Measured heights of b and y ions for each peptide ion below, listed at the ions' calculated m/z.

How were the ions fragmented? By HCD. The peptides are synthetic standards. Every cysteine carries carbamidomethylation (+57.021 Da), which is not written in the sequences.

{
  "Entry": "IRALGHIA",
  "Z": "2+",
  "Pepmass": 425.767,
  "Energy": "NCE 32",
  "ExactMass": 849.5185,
  "ions": [[203.1390, 13, "y2"], [270.1924, 2, "b2"], [324.7007, 62, "b6 2+"], [341.2296, 1, "b3"], [381.2427, 5, "b7 2+"], [454.3136, 3, "b4"], [511.3351, 49, "b5"], [648.3940, 100, "b6"]]
}

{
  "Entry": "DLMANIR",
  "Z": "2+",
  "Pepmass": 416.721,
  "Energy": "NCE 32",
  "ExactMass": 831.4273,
  "ions": [[175.1190, 20, "y1"], [229.1183, 23, "b2"], [288.2030, 2, "y2"], [402.2459, 11, "y3"], [473.2831, 59, "y4"], [604.3235, 100, "y5"]]
}

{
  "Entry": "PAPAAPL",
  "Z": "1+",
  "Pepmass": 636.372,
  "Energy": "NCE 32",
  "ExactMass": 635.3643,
  "ions": [[169.0972, 59, "b2"], [229.1547, 93, "y2"], [266.1499, 17, "b3"], [300.1918, 28, "y3"], [337.1870, 72, "b4"], [408.2242, 100, "b5"], [468.2816, 56, "y5"], [505.2769, 4, "b6"], [539.3188, 6, "y6"]]
}